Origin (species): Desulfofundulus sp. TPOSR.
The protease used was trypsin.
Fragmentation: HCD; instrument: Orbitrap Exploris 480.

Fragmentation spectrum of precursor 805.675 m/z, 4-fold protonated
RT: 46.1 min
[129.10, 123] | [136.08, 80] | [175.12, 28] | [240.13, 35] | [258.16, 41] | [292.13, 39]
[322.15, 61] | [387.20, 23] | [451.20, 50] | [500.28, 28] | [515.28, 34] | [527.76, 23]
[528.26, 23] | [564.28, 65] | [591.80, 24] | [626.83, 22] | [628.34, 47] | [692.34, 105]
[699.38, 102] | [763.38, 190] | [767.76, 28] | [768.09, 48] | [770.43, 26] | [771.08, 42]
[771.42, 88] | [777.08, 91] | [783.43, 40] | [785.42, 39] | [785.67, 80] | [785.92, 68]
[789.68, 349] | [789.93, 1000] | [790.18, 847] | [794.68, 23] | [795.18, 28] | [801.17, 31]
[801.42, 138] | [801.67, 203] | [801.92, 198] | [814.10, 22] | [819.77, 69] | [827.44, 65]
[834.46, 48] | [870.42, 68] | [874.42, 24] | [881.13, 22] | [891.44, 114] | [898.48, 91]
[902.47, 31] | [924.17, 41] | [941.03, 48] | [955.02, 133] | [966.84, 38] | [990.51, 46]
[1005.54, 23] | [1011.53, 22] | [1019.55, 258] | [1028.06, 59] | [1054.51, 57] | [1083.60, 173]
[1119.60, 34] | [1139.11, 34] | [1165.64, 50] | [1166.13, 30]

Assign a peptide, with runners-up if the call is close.
MNLRPEEISSIIRQQIEKYQAQIEM(+15.99)R - secure

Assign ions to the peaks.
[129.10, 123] unassigned | [136.08, 80] Imm-Y | [175.12, 28] y1 | [240.13, 35] unassigned | [258.16, 41] y2-CH4SO | [292.13, 39] unassigned
[322.15, 61] y2 | [387.20, 23] y3-CH4SO | [451.20, 50] y3 | [500.28, 28] y4-CH4SO | [515.28, 34] b4 | [527.76, 23] y8^2
[528.26, 23] y8^2 13C | [564.28, 65] y4 | [591.80, 24] y9^2 | [626.83, 22] b11-H2O^2 | [628.34, 47] y5-CH4SO | [692.34, 105] y5
[699.38, 102] y6-CH4SO | [763.38, 190] y6 | [767.76, 28] unassigned | [768.09, 48] unassigned | [770.43, 26] b13^2 | [771.08, 42] unassigned
[771.42, 88] unassigned | [777.08, 91] b19^3 | [783.43, 40] unassigned | [785.42, 39] unassigned | [785.67, 80] unassigned | [785.92, 68] unassigned
[789.68, 349] p-CH4SO^4 | [789.93, 1000] p-CH4SO^4 13C | [790.18, 847] p-CH4SO^4 13C2 | [794.68, 23] unassigned | [795.18, 28] unassigned | [801.17, 31] p-H2O^4
[801.42, 138] p-NH3^4 | [801.67, 203] p-NH3^4 13C | [801.92, 198] p-NH3^4 13C2 | [814.10, 22] unassigned | [819.77, 69] b20^3 | [827.44, 65] y7-CH4SO
[834.46, 48] b14^2 | [870.42, 68] b7 | [874.42, 24] y7-NH3 | [881.13, 22] unassigned | [891.44, 114] y7 | [898.48, 91] b15^2
[902.47, 31] y22^3 | [924.17, 41] unassigned | [941.03, 48] unassigned | [955.02, 133] b16^2 | [966.84, 38] b24^3 | [990.51, 46] y8-CH4SO
[1005.54, 23] unassigned | [1011.53, 22] unassigned | [1019.55, 258] b17^2 | [1028.06, 59] unassigned | [1054.51, 57] y8 | [1083.60, 173] b18^2
[1119.60, 34] unassigned | [1139.11, 34] unassigned | [1165.64, 50] unassigned | [1166.13, 30] unassigned